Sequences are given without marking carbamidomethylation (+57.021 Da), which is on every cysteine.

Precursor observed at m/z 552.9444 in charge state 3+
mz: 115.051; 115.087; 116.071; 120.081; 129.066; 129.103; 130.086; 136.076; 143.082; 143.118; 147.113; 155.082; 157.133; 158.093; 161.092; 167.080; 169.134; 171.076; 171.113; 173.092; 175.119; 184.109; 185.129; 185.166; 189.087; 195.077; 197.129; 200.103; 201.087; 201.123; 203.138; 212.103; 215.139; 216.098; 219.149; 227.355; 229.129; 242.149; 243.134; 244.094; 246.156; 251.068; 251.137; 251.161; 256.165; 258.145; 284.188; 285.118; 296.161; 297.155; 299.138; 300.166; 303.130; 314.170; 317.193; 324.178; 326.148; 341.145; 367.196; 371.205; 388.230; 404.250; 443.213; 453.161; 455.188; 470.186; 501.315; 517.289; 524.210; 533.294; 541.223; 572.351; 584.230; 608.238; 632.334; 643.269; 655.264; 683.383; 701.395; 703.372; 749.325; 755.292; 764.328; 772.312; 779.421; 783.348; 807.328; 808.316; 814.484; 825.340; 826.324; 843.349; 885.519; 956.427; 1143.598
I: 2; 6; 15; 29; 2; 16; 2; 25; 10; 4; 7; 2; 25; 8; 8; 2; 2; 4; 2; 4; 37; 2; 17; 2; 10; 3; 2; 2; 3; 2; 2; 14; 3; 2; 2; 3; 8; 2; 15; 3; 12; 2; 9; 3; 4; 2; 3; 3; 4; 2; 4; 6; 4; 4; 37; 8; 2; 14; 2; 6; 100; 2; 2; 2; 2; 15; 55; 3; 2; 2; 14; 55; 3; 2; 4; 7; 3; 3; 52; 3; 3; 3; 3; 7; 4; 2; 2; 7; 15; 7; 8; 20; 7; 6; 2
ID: STNPNEEALEALAAAR (99%)
Modified residues: none
Chemical formula: C68H113N21O27
Calculated monoisotopic mass: 1655.8115 Da
Precursor error: -0.1 ppm
Backbone bonds with an ion: 13 of 15
Residues the ladder does not order: S1-T2, P4-N5
Annotated peaks:
internal-AA-CO	115.09
internal-AA	143.08
internal-AL-CO	157.13
y1-NH3	158.09
a2	161.09
b2-H2O	171.08
internal-EA-CO	173.09
y1	175.12
internal-NP-CO	184.11
internal-AL	185.13
b2	189.09
internal-EA	201.09
internal-NP	212.10
internal-LE-CO	215.14
internal-TN	216.10
y2-NH3	229.13
internal-LE	243.13
internal-NE	244.09
y2	246.16
y5++	251.16
internal-ALA	256.17
b3-H2O	285.12
internal-EAL-H2O	296.16
y3-NH3	300.17
b3	303.13
internal-EAL	314.17
y3	317.19
internal-NPN	326.15
internal-PNE	341.15
y4-NH3	371.21
y4	388.23
internal-EEAL	443.21
internal-NPNE	455.19
internal-PNEE	470.19
y5	501.32
internal-PNEEA	541.22
y6	572.35
b6	643.27
y7-H2O	683.38
y7	701.40
b7-NH3	755.29
b7	772.31
y8	814.48
b8-H2O	825.34
b8-NH3	826.32
b8	843.35
y9	885.52
b9	956.43
y11	1143.60

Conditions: The origin of the sample is Myxococcus xanthus DK 1622. Experimental condition: strain: DK1622 derivative. The protease here was trypsin. Analysis was carried out on Q Exactive.